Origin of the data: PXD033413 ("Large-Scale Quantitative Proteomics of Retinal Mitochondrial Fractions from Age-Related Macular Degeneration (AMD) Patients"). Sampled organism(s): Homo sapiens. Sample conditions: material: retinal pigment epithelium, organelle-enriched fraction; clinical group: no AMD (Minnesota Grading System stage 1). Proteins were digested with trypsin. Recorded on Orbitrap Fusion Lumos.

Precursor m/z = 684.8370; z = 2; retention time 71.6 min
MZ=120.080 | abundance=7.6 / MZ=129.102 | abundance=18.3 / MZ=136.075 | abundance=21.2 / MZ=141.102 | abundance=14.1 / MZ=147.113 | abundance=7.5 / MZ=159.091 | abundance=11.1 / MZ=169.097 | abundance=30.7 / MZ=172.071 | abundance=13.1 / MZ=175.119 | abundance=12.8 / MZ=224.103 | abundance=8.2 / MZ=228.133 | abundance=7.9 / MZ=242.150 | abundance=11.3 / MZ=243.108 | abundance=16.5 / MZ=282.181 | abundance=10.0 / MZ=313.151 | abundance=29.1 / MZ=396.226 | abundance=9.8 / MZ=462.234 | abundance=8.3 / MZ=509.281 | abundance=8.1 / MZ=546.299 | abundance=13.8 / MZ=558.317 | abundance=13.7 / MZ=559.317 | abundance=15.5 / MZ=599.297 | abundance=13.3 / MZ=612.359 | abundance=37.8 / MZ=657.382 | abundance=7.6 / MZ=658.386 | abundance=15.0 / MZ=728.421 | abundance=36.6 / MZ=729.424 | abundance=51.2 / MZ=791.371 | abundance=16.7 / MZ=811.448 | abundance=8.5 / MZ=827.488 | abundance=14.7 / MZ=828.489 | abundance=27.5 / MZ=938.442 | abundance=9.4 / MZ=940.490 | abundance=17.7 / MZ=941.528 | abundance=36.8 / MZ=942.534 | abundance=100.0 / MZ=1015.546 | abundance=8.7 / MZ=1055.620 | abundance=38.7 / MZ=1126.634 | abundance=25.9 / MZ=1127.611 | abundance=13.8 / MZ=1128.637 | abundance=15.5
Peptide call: NGAWEIVHWEK (prob. 90%)
PTMs: none | Mass error: -2.0 ppm | Stretches of unproven order: N1-G2, I6-V7, W9-E10
Fragment matches: y1-H2O+ 129.102, y1+ 147.113, Imm-W 159.091, b2+ 172.071, b3+ 243.108, y3+ 462.234, y4+ 599.297, y6+ 811.448, y7+ 940.490
Probable second peptide in the scan: GSPAINVAVHVFR (2+, m/z 683.88): y1+ 175.119, b4+ 313.151, y4+ 558.317, y5+ 657.382, y6+ 728.421, y7+ 827.488, y8+ 941.528